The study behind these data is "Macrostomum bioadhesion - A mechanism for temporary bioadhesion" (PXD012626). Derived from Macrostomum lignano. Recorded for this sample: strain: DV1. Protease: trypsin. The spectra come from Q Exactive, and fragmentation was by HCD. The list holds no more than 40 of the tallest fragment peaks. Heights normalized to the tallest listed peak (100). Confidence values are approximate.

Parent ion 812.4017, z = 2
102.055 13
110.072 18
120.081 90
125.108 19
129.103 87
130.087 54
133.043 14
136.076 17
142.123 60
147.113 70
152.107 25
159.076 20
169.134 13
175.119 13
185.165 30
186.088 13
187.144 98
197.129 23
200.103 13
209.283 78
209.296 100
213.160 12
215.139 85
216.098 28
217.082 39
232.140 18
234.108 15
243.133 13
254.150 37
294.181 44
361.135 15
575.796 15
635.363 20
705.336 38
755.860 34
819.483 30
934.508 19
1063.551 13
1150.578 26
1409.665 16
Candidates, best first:
1. LTGSDSEDALRNAFK: 0.99
Chemical formula: C68H110N20O26 | Monoisotopic mass: 1622.7900 Da | Precursor error: -0.7 ppm | Explained intensity: 65% | Bond coverage: 9 of 14 | Measured neutral mass: 1622.789 Da
Assigned peaks:
* 187.144 = a2
* 120.081 = imm(F)
* 129.103 = y1-H2O
* 215.139 = b2
* 147.113 = y1
* 130.087 = y1-NH3
* 294.181 = y2
* 217.082 = int(SE)
* 705.336 = y13^2
* 254.150 = b3-H2O
* 755.860 = y14^2
* 819.483 = y7
* 1150.578 = y10
* 197.129 = b2-H2O
* 159.076 = int(TG)
* 635.363 = y5
* 934.508 = y8
* 1409.665 = y13
* 361.135 = int(TGSD)
* 575.796 = y10^2
* 1063.551 = y9
* 186.088 = int(NA)
* 102.055 = imm(E)